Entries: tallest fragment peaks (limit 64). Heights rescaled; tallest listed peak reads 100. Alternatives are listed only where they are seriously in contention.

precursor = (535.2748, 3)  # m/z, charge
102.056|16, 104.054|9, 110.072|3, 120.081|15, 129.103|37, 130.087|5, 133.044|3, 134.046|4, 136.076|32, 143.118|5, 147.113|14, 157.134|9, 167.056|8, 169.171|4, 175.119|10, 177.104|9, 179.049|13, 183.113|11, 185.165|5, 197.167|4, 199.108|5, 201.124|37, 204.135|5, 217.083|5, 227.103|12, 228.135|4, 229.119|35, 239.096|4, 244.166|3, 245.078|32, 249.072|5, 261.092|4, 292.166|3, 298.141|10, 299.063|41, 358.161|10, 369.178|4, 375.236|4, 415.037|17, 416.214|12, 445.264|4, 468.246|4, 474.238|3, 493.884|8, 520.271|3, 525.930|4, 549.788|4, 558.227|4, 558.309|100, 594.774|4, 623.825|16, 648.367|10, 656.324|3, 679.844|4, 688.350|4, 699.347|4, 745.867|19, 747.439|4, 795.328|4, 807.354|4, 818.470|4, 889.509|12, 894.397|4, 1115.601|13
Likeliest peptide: IDEMPEAAVKSTANK [0.99]
Modified residues: none; Calculated monoisotopic mass: 1602.7923 Da; Error: +6.4 ppm; Share of listed intensity explained: 63%
Matched peaks:
102.056|16 Imm-E, 104.054|9 Imm-M, 110.072|3 ?, 120.081|15 ?, 129.103|37 y1-H2O, 130.087|5 y1-NH3, 133.044|3 ?, 134.046|4 ?, 136.076|32 ?, 143.118|5 ?, 147.113|14 y1, 157.134|9 ?, 167.056|8 ?, 169.171|4 ?, 175.119|10 ?, 177.104|9 ?, 179.049|13 ?, 183.113|11 ?, 185.165|5 ?, 197.167|4 ?, 199.108|5 int. PE-CO, 201.124|37 a2, 204.135|5 ?, 217.083|5 int. DE-CO, 227.103|12 int. PE, 228.135|4 ?, 229.119|35 b2, 239.096|4 ?, 244.166|3 ?, 245.078|32 int. DE, 249.072|5 ?, 261.092|4 int. EM, 292.166|3 ?, 298.141|10 int. PEA, 299.063|41 ?, 358.161|10 b3, 369.178|4 int. PEAA, 375.236|4 ?, 415.037|17 ?, 416.214|12 y4-NH3, 445.264|4 y9++, 468.246|4 int. PEAAV, 474.238|3 ?, 493.884|8 ?, 520.271|3 y5, 525.930|4 ?, 549.788|4 y11-NH3++, 558.227|4 ?, 558.309|100 y11++, 594.774|4 ?, 623.825|16 y12++, 648.367|10 y6, 656.324|3 ?, 679.844|4 y13-NH3++, 688.350|4 y13++, 699.347|4 ?, 745.867|19 y14++, 747.439|4 y7, 795.328|4 ?, 807.354|4 ?, 818.470|4 y8, 889.509|12 y9, 894.397|4 ?, 1115.601|13 y11

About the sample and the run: The sample under study is from Homo sapiens. The sample: material: colorectal tissue, microdissected cells (FFPE); clinical group: adenoma. Cleavage enzyme: trypsin. Fragmentation by HCD.